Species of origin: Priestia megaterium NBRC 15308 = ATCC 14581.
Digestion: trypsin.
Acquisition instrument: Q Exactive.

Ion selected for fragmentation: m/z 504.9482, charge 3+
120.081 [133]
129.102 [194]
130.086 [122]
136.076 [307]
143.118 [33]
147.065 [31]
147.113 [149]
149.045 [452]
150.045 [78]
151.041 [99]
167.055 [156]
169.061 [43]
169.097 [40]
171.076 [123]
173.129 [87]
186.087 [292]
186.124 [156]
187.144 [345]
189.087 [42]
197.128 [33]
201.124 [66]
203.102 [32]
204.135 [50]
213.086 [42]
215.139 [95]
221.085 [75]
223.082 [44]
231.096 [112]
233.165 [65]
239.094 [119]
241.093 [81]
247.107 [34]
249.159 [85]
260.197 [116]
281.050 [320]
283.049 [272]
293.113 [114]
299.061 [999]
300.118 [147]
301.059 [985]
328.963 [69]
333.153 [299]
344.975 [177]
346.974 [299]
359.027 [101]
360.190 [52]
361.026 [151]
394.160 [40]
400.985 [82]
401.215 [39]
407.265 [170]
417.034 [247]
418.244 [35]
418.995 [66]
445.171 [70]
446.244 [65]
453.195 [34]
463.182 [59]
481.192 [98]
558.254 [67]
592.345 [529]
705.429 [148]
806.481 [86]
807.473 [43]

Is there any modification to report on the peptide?
No, nothing to report.

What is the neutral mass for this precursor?
Using (m/z − 1.00728) × 3, the mass is 1511.823 Da.

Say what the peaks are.
147.11 → y1
260.20 → y2
407.27 → y3
204.14 → y3 2+
592.35 → y5
705.43 → y6
806.48 → y7
201.12 → b2
129.10 → y1-H2O
130.09 → y1-NH3
173.13 → a2
333.15 → internal-GQF
394.16 → internal-TEY
481.19 → internal-STEY
120.08 → Imm-F
136.08 → Imm-Y

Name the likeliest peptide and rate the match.
ISTEYITLGQFLK 0.99